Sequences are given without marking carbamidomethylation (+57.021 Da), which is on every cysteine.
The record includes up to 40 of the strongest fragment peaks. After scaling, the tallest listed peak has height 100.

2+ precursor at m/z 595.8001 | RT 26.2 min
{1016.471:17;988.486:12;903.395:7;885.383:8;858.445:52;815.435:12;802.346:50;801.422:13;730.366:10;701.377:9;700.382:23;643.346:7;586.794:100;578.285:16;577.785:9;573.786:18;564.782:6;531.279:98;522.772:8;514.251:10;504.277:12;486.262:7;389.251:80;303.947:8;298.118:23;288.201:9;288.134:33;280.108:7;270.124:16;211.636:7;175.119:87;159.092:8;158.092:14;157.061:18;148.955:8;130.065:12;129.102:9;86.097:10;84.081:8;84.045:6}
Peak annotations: 586.794 [parent-H2O^2] | 531.279 [y9^2] | 175.119 [y1] | 389.251 [y3] | 858.445 [y8-NH3] | 802.346 [b7] | 288.134 [a2] | 298.118 [b2-H2O] | 1016.471 [b9] | 158.092 [y1-NH3] | 801.422 [y7-NH3] | 504.277 [y4] | 988.486 [a9] | 86.097 [imm(L/I)] | 288.201 [y2] | 159.092 [imm(W)] | 885.383 [b8-H2O] | 486.262 [y4-H2O] | 903.395 [b8] | 643.346 [y5-NH3] | 84.045 [imm(E-H2O)]
Candidate: EWGTGRDTLR (99%)
PTMs: none | Error: +1.4 ppm | Share of listed intensity explained: 75% | Bond coverage: 5 of 9 | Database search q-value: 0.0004 | Source protein: Sarcoplasmic/endoplasmic reticulum calcium ATPase 1 (Atp2a1, Q8R429) | Stretches of unproven order: W2-R6

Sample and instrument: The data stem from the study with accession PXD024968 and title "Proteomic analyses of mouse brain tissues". The analysed material came from Mus musculus. The peptides result from digestion with trypsin. The measurements used Q Exactive HF as the mass spectrometer and HCD for fragmentation.